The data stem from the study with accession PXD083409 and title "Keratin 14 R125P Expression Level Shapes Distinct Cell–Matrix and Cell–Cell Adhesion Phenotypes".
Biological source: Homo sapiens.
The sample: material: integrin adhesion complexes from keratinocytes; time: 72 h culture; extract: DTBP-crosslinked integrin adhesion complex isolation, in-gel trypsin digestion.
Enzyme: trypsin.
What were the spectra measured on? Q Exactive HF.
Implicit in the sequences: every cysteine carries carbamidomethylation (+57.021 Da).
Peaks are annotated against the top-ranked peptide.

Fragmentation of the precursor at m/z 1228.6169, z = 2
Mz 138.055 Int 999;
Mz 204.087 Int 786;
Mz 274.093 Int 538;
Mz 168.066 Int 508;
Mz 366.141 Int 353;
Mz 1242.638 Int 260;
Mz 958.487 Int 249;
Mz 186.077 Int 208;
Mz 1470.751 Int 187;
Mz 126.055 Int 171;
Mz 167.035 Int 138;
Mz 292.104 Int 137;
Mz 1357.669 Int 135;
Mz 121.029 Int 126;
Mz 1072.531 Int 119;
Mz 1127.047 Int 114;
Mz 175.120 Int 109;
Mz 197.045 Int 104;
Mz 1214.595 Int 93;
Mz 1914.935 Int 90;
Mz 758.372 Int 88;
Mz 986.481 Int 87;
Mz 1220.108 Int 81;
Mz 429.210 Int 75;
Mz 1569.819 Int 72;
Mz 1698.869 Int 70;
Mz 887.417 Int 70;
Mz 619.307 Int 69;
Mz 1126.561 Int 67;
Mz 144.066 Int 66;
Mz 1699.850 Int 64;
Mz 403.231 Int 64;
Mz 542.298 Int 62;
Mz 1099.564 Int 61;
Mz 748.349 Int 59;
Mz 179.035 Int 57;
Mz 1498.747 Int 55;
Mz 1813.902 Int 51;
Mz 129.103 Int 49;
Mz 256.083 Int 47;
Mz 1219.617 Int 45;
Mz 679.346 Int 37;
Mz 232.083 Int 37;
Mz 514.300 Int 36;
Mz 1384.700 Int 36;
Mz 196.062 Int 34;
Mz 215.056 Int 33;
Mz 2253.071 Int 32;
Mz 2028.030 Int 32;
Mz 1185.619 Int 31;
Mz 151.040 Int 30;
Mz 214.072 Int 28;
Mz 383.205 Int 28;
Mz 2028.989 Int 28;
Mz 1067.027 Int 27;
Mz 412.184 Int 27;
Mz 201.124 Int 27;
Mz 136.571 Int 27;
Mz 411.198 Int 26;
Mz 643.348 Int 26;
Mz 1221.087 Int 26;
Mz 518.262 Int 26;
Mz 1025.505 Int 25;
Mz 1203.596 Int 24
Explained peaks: [(175.120, "y1 +R"), (403.231, "y3 +VE"), (518.262, "y4 +D"), (619.307, "y5 +T"), (748.349, "y6 +Q[+0.9840]"), (958.487, "y8 +PI"), (1072.531, "y9 +N"), (1185.619, "y10 +L"), (1242.638, "y11 +G"), (1357.669, "y12 +D"), (679.346, "y12 2+"), (1470.751, "y13 +L"), (1569.819, "y14 +V"), (1698.869, "y15 +E"), (1813.902, "y16 +D"), (1914.935, "y17 +T"), (2028.030, "y18 +I"), (429.210, "b4"), (542.298, "b5 +I"), (643.348, "b6 +T"), (758.372, "b7 +D"), (887.417, "b8 +E"), (986.481, "b9 +V"), (1099.564, "b10 +L"), (1214.595, "b11 +D"), (1384.700, "b13 +GL"), (1498.747, "b14 +N"), (411.198, "b4-H2O"), (412.184, "b4-NH3"), (514.300, "a5"), (1219.617, "parent-H2O 2+"), (1220.108, "parent-NH3 2+")]
Matches:
1) KANDITDEVLDGLNPIQ[+0.9840]TDVER (confidence 99%)
Calculated mass: 2455.2078 Da | Precursor mass error: +4.6 ppm | Intensity explained: 34% | Backbone bonds with an ion: 16 of 21 | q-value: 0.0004 | Protein's organism: Homo sapiens | Order taken from the database: K1-D4, P15-I16, V20-E21